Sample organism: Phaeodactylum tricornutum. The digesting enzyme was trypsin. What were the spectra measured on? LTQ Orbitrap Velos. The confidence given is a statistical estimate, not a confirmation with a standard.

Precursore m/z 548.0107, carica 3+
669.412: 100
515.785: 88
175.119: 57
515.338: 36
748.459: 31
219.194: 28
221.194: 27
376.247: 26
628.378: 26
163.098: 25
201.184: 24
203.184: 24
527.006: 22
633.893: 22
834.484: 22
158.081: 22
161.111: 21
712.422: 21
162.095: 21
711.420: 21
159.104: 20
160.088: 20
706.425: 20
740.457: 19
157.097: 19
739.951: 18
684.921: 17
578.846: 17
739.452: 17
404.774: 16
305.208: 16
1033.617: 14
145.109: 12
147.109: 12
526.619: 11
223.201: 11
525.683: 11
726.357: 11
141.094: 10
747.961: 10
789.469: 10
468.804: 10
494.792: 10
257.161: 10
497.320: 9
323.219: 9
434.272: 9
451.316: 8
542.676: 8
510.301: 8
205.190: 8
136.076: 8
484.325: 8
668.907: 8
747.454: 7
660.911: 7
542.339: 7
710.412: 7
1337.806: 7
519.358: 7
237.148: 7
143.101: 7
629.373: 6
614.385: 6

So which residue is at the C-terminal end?
Arginine [R].

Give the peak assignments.
175.119 is y1 +R, 706.425 is y6, 834.484 is y7 +Q, 633.893 is y8(2+) +K(+304.21), 376.247 is b1 +(+304.21)-A, 404.774 is b2(2+) +K(+304.21), 468.804 is b3(2+) +Q, 497.320 is b4(2+) +G, 578.846 is b5(2+) +Y, 628.378 is b6(2+) +V, 684.921 is b7(2+) +I, 257.161 is y2-NH3, 542.339 is precursor-NH3(3+), 136.076 is imm Y, 305.208 is intact tag, 542.676 is precursor-NH3(3+) 13C

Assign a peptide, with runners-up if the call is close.
* (+304.21)-AK(+304.21)QGYVIVR (prob. 99%)

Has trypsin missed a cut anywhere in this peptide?
Yes: after K2 (1 in all).

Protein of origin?
Ribosomal protein L15 (PTTT1_LOCUS44584, A0A8J9SUR5), residues 55 to 63.

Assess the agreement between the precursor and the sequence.
Calculated m/z: 548.0135; error: -5.1 ppm.

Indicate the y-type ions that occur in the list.
y1, y6, y7 and y8.